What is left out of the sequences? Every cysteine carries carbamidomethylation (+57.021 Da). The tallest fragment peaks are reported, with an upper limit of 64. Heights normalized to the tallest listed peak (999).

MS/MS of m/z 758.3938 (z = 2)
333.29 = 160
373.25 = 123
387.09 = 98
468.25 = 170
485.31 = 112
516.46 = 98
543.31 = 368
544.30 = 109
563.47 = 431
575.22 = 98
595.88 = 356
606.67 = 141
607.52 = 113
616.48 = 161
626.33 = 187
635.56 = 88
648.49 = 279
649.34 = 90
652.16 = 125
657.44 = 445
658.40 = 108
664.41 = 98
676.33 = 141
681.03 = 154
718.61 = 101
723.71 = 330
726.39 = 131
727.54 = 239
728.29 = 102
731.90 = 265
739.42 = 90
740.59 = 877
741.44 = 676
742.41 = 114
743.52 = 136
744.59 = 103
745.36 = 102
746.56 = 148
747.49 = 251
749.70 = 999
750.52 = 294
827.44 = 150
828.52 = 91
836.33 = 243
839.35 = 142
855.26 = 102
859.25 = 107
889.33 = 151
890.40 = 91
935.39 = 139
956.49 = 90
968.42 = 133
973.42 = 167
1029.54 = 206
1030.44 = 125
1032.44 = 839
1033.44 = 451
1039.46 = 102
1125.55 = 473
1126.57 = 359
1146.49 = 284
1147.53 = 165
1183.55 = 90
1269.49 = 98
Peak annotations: y2 at 333.29 | y4 at 543.31 | y5 at 657.44 | y7 at 827.44 | y10 at 1125.55 | y10^2 at 563.47 | b6 at 575.22 | b9 at 859.25 | b10 at 973.42 | b12 at 1183.55 | b4-H2O at 373.25 | b8-H2O at 728.29 | b10-NH3 at 956.49 | parent-H2O^2 at 749.70 | y4 13C at 544.30 | y5 13C at 658.40 | y7 13C at 828.52 | y10 13C at 1126.57
Sequences that fit:
#1 TTTSPSNGLNPIWK | 0.99
Error: +0.1 ppm | Matched intensity: 32% | Backbone bonds with an ion: 6 of 13

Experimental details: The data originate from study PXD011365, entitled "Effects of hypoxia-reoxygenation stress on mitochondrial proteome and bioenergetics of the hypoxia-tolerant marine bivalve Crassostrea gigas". The sample derives from Magallana gigas. Gill mitochondria isolated; total proteins separated by 1D PAGE and in-gel trypsin digested (LTQ Orbitrap Classic), or phosphoproteins enriched with Pro-Q Diamond, short 1D PAGE cleanup, in-gel digestion, StageTips; C18 nanoLC, data-dependent CID MS/MS on LTQ Orbitrap Velos. The sample: material: gill mitochondria; extract: phosphoprotein-enriched mitochondrial proteins. The enzyme used for digestion was trypsin. MS2 resolution: low (0.5 m/z tolerance).